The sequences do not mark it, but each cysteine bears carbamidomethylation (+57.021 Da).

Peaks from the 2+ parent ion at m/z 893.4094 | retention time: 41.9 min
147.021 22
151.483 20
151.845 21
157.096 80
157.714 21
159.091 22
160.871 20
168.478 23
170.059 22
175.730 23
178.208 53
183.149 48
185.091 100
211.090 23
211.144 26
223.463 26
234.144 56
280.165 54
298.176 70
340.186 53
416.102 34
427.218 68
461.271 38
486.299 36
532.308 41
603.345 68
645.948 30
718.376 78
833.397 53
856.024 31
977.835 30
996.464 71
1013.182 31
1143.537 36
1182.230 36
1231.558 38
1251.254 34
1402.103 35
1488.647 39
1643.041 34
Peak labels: [(234.144, "y2 +SK"), (461.271, "y4 +NL"), (532.308, "y5 +A"), (603.345, "y6 +A"), (718.376, "y7 +N[+0.9840]"), (833.397, "y8 +D"), (996.464, "y9 +Y"), (1143.537, "y10 +F"), (1488.647, "y13 +EES"), (185.091, "b2 +SP"), (298.176, "b3 +I"), (427.218, "b4 +E"), (280.165, "b3-H2O"), (157.096, "a2"), (183.149, "int PI-CO"), (211.144, "int PI"), (340.186, "int PIE")]
Sequence: SPIEESFYDN[+0.9840]AANLSK - almost certain, 99%
Theoretical neutral mass: 1784.8105 Da | Bonds covered: 11 of 15 | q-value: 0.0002 | Protein's organism: Flavobacterium johnsoniae | Precursor neutral mass: 1784.804 Da | Residues whose order the peaks leave open: S1-P2, E5-S6, N13-L14, S15-K16

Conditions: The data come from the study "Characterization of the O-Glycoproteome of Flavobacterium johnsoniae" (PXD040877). The sample derives from Flavobacterium johnsoniae UW101. Recorded for this sample: strain: UW101; extract: SDS-PAGE gel bands, trypsin digest. Enzymatic digestion was performed using trypsin. Measurements were performed with Orbitrap Fusion Lumos as the instrument.